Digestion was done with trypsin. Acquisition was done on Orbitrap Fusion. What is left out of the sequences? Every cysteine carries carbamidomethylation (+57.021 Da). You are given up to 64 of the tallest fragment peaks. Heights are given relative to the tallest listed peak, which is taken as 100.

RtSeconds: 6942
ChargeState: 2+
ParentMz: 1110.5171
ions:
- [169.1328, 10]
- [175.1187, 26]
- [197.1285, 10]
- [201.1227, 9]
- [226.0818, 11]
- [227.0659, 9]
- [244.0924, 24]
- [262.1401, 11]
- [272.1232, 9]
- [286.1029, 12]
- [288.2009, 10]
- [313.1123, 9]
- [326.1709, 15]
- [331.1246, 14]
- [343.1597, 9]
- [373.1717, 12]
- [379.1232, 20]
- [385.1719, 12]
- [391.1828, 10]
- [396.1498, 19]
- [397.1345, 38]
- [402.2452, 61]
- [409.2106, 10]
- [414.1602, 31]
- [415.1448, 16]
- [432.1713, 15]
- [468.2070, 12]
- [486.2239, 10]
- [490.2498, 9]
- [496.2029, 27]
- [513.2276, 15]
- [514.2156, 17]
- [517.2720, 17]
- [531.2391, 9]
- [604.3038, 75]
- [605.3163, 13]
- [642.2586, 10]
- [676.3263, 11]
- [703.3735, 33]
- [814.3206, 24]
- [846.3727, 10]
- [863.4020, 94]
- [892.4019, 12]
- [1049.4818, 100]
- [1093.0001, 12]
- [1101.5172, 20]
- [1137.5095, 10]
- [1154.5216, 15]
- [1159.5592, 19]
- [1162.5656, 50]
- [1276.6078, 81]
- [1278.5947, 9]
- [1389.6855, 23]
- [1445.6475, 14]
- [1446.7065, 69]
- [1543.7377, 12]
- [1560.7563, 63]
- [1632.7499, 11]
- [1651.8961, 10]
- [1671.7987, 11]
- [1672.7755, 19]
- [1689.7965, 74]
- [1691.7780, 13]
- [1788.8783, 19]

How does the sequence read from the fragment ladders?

Precursor: m/z 1110.5171; charge: 2+; neutral mass: 2219.020 Da.

y-ion ladder, read starting at the C-terminus, from H2O plus a proton (19.018):
y1 175.1187: +156.1009 = R
y2 288.2009: +113.0822 = L/I
y3 402.2452: +114.0443 = N
y4 517.2720: +115.0268 = D
y5 604.3038: +87.0318 = S
y6 703.3735: +99.0697 = V
y7 863.4020: +160.0285 = C(+57.02)
y8 1049.4818: +186.0798 = W
y9 1162.5656: +113.0838 = L/I
y10 1276.6078: +114.0422 = N
y11 1389.6855: +113.0777 = L/I
y12 1446.7065: +57.0210 = G
y13 1560.7563: +114.0498 = N
y14 1689.7965: +129.0402 = E
y15 1788.8783: +99.0818 = V
The whole peptide (MH+) lies 431.15 above the last y ion, matching a stretch of undetermined residues

We read the b series from the N-terminus, starting from a proton (1.007):
b2 244.0924: +243.0851 = a gap consistent with D + Q, or E + N, or G + W
b3 331.1246: +87.0322 = S
b4 432.1713: +101.0467 = T
b5 531.2391: +99.0678 = V

What the steps support is <gap 243.0851>STVENGLNLWCVSDNLR; they leave the rest open. I and L are not distinguished.

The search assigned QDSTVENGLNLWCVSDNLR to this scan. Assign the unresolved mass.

243.0851 = QD (calculated 243.086)
Total: 2219.028 Da calculated, 2219.020 Da from the precursor.

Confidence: near certain
Peak identities:
175.1187 y1+
201.1227 internal TV
226.0818 b2-H2O+
227.0659 b2-NH3+
244.0924 b2+
288.2009 y2+
313.1123 b3-H2O+
331.1246 b3+
343.1597 internal VEN
402.2452 y3+
414.1602 b4-H2O+
415.1448 b4-NH3+
432.1713 b4+
513.2276 b5-H2O+
514.2156 b5-NH3+
517.2720 y4+
531.2391 b5+
604.3038 y5+
703.3735 y6+
814.3206 b8-NH3+
846.3727 y7-NH3+
863.4020 y7+
1049.4818 y8+
1101.5172 parent-H2O++
1154.5216 b11-NH3+
1162.5656 y9+
1276.6078 y10+
1389.6855 y11+
1446.7065 y12+
1543.7377 y13-NH3+
1560.7563 y13+
1671.7987 y14-H2O+
1672.7755 y14-NH3+
1689.7965 y14+
1788.8783 y15+